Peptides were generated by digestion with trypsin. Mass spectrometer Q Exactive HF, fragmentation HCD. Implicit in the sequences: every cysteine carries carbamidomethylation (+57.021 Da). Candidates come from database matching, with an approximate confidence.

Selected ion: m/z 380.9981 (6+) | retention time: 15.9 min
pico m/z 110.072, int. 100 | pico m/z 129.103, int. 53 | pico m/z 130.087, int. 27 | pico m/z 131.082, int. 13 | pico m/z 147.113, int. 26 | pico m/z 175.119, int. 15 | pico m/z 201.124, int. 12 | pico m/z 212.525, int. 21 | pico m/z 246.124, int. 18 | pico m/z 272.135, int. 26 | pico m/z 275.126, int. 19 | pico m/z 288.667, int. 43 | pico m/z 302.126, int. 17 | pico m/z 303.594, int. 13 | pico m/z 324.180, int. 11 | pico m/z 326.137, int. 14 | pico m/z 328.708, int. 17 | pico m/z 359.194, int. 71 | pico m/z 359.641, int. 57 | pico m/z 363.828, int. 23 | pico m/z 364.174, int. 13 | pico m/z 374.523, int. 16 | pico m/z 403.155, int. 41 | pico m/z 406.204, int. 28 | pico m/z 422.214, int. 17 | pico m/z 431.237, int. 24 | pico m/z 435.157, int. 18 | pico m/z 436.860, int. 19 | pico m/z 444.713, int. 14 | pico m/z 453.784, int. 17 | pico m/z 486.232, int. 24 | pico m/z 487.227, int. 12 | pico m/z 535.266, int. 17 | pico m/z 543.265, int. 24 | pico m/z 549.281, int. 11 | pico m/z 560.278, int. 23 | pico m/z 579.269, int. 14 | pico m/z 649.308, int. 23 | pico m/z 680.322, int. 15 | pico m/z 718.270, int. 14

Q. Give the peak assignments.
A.
| m/z | ion |
|---|---|
| 175.119 | y1 |
| 406.204 | y4 |
| 543.265 | y5 |
| 272.135 | y5(2+) |
| 680.322 | y6 |
| 444.713 | y8(2+) |
| 436.860 | y11(3+) |
| 275.126 | b2 |
| 435.157 | b3 |
| 302.126 | b5(2+) |
| 718.270 | b6 |
| 359.641 | b6(2+) |
| 403.155 | b7(2+) |
| 110.072 | H immonium |

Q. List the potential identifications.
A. HHCPADSPASWM(ox)HAHHGSSR
How sure: firm